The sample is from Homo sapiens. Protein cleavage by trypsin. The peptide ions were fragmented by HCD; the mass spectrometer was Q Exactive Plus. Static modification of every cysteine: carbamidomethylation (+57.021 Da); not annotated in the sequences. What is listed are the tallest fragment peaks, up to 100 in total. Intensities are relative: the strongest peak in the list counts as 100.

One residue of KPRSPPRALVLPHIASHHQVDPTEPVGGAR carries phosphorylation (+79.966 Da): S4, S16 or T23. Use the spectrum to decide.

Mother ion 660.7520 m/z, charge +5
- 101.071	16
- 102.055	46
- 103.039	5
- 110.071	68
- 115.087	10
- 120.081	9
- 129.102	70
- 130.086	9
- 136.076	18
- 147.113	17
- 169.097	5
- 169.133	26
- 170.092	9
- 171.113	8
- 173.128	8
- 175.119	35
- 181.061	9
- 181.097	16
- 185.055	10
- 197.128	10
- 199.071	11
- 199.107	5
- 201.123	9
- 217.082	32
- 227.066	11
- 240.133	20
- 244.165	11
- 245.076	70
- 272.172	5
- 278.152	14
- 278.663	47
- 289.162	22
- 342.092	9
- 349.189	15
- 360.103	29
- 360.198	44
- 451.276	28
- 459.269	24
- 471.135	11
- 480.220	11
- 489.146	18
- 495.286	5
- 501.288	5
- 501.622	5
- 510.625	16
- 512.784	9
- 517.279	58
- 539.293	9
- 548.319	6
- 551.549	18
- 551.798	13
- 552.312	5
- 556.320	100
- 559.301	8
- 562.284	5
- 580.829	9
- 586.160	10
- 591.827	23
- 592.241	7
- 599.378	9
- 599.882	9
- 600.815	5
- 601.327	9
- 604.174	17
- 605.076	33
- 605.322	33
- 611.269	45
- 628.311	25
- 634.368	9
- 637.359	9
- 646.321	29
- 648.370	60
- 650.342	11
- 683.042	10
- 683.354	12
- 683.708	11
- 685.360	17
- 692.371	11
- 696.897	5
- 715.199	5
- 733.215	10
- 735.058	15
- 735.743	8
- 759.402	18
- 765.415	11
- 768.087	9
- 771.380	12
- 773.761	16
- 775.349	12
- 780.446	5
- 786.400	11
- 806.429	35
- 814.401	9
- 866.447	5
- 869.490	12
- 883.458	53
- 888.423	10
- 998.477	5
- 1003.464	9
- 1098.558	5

S4 fits b(13)+++ at 510.625, b(10)++ at 591.827 and b(11)++ at 648.370; the alternative, S16, fails to. Placement on S4 fits b(11)++ at 648.370, b(21)+++ at 806.429 and y(9) at 883.458; placement on T23 does not. The modified residue is S4: KPRS(+79.97)PPRALVLPHIASHHQVDPTEPVGGAR.

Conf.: 99%
Fragment assignments: 556.320 = y(6), 110.071 = imm H, 648.370 = b(11)++, 883.458 = y(9), 278.663 = y(6)++, 102.055 = imm E, 360.198 = y(4), 175.119 = y(1), 806.429 = b(21)+++, 451.276 = b(4)-H3PO4, 459.269 = y(5), 591.827 = b(10)++, 685.360 = y(7), 101.071 = imm Q, 510.625 = b(13)+++, 735.058 = b(19)+++, 692.371 = b(18)+++, 480.220 = internal HQVD, 786.400 = y(8), 765.415 = b(13)++, 768.087 = b(20)+++, 599.882 = b(11)-H3PO4++ 13C, 599.378 = b(11)-H3PO4++, 539.293 = y(6)-NH3, 548.319 = b(14)+++, 998.477 = y(10), 866.447 = y(9)-NH3, 696.897 = b(12)++